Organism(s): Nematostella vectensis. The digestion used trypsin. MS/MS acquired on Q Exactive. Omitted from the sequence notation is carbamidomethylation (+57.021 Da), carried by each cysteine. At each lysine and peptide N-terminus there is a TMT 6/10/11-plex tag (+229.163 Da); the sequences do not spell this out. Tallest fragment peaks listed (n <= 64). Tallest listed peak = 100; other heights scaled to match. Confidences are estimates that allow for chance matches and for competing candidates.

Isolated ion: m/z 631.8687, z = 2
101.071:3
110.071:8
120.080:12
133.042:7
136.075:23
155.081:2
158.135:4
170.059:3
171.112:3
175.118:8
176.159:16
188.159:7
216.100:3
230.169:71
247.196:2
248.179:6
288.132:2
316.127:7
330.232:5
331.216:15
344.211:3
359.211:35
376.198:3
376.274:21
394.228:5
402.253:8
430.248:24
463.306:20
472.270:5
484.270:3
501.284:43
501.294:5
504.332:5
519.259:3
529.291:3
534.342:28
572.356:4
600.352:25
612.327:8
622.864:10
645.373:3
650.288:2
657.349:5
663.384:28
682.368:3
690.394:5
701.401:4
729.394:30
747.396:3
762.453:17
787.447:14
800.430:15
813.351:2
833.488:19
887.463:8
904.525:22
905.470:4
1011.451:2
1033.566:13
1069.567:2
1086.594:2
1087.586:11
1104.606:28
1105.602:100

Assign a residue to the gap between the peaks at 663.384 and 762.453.
Spacing 99.069 -> valine (V), residue mass 99.068.

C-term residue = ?
That is lysine (K).

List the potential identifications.
EAAVEASK
Probability correct: 99%

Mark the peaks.
- int AV, 171.112
- whole tag, 230.169
- a_1, 331.216
- b_1, 359.211
- y_1, 376.274
- a_2, 402.253
- b_2, 430.248
- y_2, 463.306
- b_3, 501.284
- y_3, 534.342
- a_4, 572.356
- b_4, 600.352
- precursor-H2O^2, 622.864
- y_4-H2O, 645.373
- y_4, 663.384
- a_5, 701.401
- b_5, 729.394
- y_5, 762.453
- b_6, 800.430
- y_6, 833.488
- b_7, 887.463
- y_7, 904.525